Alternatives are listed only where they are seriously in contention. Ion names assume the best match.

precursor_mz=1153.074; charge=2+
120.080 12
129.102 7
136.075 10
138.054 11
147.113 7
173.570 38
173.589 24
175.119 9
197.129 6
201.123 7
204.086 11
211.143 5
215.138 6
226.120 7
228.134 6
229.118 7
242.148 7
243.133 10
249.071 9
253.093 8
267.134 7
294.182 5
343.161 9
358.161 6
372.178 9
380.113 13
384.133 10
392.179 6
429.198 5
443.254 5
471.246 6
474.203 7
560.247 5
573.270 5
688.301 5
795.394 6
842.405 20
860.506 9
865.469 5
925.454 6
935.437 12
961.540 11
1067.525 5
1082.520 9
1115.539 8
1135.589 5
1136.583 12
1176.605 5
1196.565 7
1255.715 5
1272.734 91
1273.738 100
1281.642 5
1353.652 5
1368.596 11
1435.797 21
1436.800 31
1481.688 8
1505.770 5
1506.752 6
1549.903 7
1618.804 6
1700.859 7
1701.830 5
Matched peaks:
- 1273.738: y12 iso1
- 1272.734: y12
- 1436.800: y13 iso1
- 1435.797: y13
- 380.113: b3
- 961.540: y9
- 136.075: immonium Y
- 175.119: y1
- 249.071: b2
- 860.506: y8
- 242.148: int(AVA)
- 392.179: int(YDL)
- 1255.715: y12-NH3
Candidate peptides:
* VC(mmts)MVYDLYPTLTPLAVAYAR (prob. 0.90)
Mods: methylthio (MMTS) blocking on C2
Calculated mass: 2304.1357 Da
Intensity explained: 43%
Bonds covered: 7 of 19
Protein's organism: Mus musculus
Order not fixed by the main ion series: V1-C2, V4-L7, P9-L11, P13-A19

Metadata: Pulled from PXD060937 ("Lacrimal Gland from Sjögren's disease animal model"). The biological material was derived from Mus musculus. Experimental condition: material: lacrimal gland; strain: NOR/LtJ (NOD-derived); health: Sjögren's disease model (dry eye); time: 38 weeks of age; extract: urea lysate, S-Trap tryptic digest. Proteolytic enzyme: trypsin. Precursors were fragmented using HCD; instrument: Orbitrap Fusion ETD.